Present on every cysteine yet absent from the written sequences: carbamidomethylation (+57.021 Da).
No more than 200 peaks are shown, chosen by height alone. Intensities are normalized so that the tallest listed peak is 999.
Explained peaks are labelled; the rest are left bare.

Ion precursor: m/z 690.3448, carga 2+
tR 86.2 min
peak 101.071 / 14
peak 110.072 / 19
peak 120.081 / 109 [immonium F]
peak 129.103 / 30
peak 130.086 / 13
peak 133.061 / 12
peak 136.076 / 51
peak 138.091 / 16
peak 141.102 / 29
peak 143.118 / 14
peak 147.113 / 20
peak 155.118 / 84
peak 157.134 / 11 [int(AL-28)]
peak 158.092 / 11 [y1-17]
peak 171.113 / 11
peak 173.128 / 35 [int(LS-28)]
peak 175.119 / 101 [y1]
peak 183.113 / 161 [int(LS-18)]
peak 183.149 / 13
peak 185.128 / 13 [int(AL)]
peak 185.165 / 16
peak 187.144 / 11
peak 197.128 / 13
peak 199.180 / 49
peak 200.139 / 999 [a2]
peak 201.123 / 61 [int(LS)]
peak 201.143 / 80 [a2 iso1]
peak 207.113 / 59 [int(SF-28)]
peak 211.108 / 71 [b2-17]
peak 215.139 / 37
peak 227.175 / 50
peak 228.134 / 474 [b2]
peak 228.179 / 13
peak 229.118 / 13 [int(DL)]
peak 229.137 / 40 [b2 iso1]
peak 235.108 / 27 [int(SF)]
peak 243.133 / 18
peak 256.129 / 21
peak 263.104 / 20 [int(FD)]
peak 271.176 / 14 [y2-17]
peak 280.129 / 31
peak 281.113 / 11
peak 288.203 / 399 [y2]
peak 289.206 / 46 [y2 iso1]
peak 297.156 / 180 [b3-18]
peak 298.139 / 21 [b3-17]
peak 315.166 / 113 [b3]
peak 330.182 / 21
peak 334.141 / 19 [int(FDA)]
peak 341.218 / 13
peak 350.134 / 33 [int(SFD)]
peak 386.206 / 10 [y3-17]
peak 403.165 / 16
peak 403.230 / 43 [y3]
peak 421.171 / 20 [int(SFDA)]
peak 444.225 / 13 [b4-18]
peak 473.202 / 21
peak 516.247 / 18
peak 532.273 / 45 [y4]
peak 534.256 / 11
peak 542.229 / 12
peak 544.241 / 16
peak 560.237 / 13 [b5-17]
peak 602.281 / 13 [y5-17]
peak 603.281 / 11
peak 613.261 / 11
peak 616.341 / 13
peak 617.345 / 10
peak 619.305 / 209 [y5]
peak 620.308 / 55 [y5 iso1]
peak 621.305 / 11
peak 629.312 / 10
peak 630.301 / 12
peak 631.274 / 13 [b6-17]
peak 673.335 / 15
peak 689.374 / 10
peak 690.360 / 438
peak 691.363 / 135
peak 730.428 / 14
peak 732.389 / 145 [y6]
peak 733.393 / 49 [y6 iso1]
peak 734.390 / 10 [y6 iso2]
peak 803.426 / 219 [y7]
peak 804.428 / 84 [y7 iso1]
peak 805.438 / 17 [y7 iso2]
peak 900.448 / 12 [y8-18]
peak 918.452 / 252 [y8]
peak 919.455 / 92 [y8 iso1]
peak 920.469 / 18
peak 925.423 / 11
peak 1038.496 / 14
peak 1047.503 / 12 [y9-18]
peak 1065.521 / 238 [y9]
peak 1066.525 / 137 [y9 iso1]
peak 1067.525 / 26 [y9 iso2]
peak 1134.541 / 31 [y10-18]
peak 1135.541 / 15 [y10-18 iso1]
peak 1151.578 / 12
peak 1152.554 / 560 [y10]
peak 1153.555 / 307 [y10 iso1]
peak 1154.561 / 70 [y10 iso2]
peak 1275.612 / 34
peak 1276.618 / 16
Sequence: NLSFDALSEDLR
Chance of being right: 99%
Alternative assignments: none found
Modifications: none
Molecular formula: C59H94N16O22
Calculated monoisotopic mass: 1378.6729 Da
Share of listed intensity explained: 79%
Backbone bonds with an ion: 10 of 11
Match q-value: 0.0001
Measured neutral mass: 1378.675 Da
Residues whose order the peaks leave open: N1-L2

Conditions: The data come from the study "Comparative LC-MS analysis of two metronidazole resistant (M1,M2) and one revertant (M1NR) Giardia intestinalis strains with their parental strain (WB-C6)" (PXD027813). The sample was taken from Giardia lamblia ATCC 50803. Experimental condition: material: trophozoite cells; medium: TYI-S-33; strain: WB-C6; genotype: parental, metronidazole sensitive. Peptides were produced with trypsin as the protease. The mass spectrometer used was Q Exactive Plus, with HCD as the fragmentation method.